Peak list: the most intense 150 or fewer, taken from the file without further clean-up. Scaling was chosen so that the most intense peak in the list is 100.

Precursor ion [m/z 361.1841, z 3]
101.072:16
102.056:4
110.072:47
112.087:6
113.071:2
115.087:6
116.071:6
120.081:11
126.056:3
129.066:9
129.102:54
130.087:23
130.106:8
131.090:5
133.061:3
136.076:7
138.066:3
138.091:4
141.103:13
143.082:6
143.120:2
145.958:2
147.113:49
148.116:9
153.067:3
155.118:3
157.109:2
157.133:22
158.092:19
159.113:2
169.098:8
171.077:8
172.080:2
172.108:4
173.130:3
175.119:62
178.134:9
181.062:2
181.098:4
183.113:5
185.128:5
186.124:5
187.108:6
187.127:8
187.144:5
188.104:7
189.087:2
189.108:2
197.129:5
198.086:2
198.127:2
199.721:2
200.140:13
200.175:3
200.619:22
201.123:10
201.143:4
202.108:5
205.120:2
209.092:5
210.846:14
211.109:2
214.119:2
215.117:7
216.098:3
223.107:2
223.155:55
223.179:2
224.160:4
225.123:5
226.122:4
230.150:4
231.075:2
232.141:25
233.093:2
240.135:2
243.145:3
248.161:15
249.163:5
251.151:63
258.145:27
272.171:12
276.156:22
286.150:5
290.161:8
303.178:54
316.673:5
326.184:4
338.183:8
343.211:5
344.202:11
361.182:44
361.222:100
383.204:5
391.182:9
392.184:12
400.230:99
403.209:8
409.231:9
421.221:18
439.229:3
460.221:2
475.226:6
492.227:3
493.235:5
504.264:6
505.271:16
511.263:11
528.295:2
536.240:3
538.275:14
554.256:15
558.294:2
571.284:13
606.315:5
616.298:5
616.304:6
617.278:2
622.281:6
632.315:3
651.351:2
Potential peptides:
1. HISTDQPAGR (confident)
Cleavages seen: 8 of 9 | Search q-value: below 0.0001 | Protein's organism: Bacillus subtilis | Order not shown by the fragments: H1-I2
Annotated peaks: 101.072 (imm. Q) | 110.072 (imm. H) | 112.087 (imm. R-NH3) | 129.066 (int. AG) | 141.103 (int. PA-CO) | 157.109 (y1-H2O) | 158.092 (y1-NH3) | 169.098 (int. PA) | 171.077 (int. ST-H2O) | 172.080 (int. ST-H2O M+1) | 173.130 (int. IS-CO) | 175.119 (y1) | 183.113 (int. IS-H2O) | 189.087 (int. ST) | 200.619 (y4 2+) | 201.123 (int. IS) | 215.117 (y2-NH3) | 223.155 (a2) | 224.160 (a2 M+1) | 232.141 (y2) | 251.151 (b2) | 286.150 (y3-NH3) | 303.178 (y3) | 338.183 (b3) | 361.182 (parent 3+) | 383.204 (y4-NH3) | 400.230 (y4) | 421.221 (b4-H2O) | 439.229 (b4) | 511.263 (y5-NH3) | 554.256 (b5)

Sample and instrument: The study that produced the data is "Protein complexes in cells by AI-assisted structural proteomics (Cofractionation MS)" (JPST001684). The sample derives from Bacillus subtilis subsp. subtilis str. 168. Sample details: strain: 168. The protein sample was treated with trypsin for digestion. Mass spectrometer used: Q Exactive.